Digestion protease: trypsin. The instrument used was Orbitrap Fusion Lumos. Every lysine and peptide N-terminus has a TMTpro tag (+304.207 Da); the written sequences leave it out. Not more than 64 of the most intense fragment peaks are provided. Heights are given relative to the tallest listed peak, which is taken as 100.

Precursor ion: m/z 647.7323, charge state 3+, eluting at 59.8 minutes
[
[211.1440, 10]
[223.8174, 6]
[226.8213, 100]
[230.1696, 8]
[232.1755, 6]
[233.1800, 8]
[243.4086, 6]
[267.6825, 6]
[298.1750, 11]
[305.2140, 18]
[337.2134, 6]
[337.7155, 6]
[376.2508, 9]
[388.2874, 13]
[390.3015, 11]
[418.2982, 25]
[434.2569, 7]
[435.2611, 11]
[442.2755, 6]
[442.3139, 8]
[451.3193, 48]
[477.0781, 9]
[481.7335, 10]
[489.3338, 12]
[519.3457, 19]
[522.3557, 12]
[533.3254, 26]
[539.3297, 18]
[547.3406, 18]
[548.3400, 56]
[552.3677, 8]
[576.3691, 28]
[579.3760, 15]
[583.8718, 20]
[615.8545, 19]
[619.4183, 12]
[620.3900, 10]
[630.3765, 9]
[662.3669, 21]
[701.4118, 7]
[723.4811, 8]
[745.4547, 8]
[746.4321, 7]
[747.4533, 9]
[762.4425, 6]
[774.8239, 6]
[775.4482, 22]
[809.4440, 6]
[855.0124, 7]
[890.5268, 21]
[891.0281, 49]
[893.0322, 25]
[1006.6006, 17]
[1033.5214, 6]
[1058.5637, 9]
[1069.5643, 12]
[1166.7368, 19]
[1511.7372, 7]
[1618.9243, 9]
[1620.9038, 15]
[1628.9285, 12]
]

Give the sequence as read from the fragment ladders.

Precursor m/z 647.7323, charge 3+, neutral mass 1940.175 Da.

b series, read from the N-terminus, starting from a proton (1.007):
b1 418.2982: +417.2909 = L/I with the terminal +304.21
b2 533.3254: +115.0272 = D
b3 662.3669: +129.0415 = maybe E
b4 775.4482: +113.0813 = L/I
b ion 1058.5637: +283.1155 = a gap that fits P + W (order open)
Step from the final b ion to the whole peptide (MH+ - H2O): 864.61 = maybe K(+304.21) + K(+304.21)

Together the steps give LD[gap 129.0415]L[gap 283.1155][gap 864.61], with each open stretch written as its mass. Mass does not tell L from I, so L stands for either.

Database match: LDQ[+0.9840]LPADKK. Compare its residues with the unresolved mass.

Q[+0.9840] weighs 129.043, for the gap of 129.0415.
PAD weighs 283.117, for the gap of 283.1155.
K[+304.2071]K[+304.2071] weighs 864.604, for the gap of 864.61.
Peptide mass: 1940.176 Da (calculated).

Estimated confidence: 99%
Ions assigned: 305.2140: intact tag, 390.3015: a1, 418.2982: b1, 442.3139: y2^2, 451.3193: y1, 533.3254: b2, 583.8718: y5^2, 662.3669: b3, 747.4533: a4, 762.4425: y8^2, 775.4482: b4, 1058.5637: b7, 1166.7368: y5